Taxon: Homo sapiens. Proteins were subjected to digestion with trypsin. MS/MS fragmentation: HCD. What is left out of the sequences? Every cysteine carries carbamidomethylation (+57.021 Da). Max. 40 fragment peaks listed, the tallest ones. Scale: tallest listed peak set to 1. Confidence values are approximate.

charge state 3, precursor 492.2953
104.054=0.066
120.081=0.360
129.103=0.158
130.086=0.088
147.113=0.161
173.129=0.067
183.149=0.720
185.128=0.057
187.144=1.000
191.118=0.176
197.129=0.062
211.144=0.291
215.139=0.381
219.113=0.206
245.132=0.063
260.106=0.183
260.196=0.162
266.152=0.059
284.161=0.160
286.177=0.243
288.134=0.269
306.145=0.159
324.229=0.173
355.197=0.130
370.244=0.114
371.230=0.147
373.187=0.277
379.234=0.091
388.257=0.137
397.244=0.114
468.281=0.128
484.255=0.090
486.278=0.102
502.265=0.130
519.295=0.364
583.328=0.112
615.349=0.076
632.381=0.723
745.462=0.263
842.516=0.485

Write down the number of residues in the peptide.
A total of 13 residues.

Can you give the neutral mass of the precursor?
The calculation (m/z − 1.00728) × 3 returns 1473.864 Da.

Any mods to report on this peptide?
No.

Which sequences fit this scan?
TLAFSIPILMQLK
Confidence: 99%

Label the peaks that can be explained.
187.144 → a2
632.381 → y5
183.149 → int IP-CO
842.516 → y7
215.139 → b2
519.295 → y4
120.081 → imm F
211.144 → int IP
288.134 → int AFS-H2O
745.462 → y6
286.177 → b3
219.113 → int AF
260.106 → int MQ
191.118 → int AF-CO
324.229 → int IPI
260.196 → y2
147.113 → y1
306.145 → int AFS
129.103 → y1-H2O
371.230 → y3-NH3
388.257 → y3
502.265 → b5-H2O
370.244 → y3-H2O
583.328 → int PILMQ
486.278 → int ILMQ
130.086 → y1-NH3
615.349 → b6-H2O
104.054 → imm M
245.132 → int LM
197.129 → b2-H2O
185.128 → int LA

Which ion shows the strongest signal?
You are looking at a2 at m/z 187.144, which corresponds to the first 2 residues (TL), charge 1+, minus CO.